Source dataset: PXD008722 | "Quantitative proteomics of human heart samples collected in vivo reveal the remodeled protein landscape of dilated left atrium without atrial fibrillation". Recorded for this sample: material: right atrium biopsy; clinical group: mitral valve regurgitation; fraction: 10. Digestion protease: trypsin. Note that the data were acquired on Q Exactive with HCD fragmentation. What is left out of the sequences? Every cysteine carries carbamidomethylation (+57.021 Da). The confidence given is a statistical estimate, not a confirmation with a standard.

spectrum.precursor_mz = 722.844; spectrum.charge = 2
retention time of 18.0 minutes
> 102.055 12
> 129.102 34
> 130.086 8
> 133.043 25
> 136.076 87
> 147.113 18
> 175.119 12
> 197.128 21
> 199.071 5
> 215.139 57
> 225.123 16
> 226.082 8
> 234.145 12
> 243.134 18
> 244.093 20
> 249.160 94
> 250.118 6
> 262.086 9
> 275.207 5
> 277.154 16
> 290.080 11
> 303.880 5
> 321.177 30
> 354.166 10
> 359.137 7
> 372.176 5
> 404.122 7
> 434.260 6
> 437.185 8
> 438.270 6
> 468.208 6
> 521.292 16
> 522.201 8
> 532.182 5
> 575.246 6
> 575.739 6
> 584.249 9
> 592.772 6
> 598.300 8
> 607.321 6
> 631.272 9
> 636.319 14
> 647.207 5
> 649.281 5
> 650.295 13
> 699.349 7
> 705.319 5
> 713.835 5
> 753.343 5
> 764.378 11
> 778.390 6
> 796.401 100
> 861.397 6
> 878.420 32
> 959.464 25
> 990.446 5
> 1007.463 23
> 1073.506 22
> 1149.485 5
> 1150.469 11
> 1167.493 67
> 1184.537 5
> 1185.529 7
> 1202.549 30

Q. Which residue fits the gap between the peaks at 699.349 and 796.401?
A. The step is 97.052; proline (P) has residue mass 97.053 and matches it.

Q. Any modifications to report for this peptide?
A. No modifications to list.

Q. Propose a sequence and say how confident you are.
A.
1. EIENYPTCYKK, probability 99%

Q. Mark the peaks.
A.
147.113: y(1)
275.207: y(2)
438.270: y(3)
598.300: y(4)
699.349: y(5)
796.401: y(6)
959.464: y(7)
1073.506: y(8)
1202.549: y(9)
243.134: b(2)
372.176: b(3)
649.281: b(5)
129.102: y(1)-H2O
130.086: y(1)-NH3
778.390: y(6)-H2O
1184.537: y(9)-H2O
1185.529: y(9)-NH3
592.772: y(9)-H2O²⁺
225.123: b(2)-H2O
354.166: b(3)-H2O
468.208: b(4)-H2O
631.272: b(5)-H2O
102.055: a(1)
215.139: a(2)
713.835: precursor-H2O²⁺
226.082: internal EN-H2O
244.093: internal EN
262.086: internal TC
359.137: internal PTC
522.201: internal YPTC
650.295: internal PTCYK
133.043: imm C(cam)
136.076: imm Y
Further peaks fit a co-eluting peptide: YICENQDSISSK, charge 2, m/z 722.33; its peaks: y(2) 234.145, b(2) 277.154, y(3) 321.177, y(4) 434.260, b(3) 437.185, y(5) 521.292, y(6) 636.319, y(7) 764.378, y(8) 878.420, y(9) 1007.463, y(10) 1167.493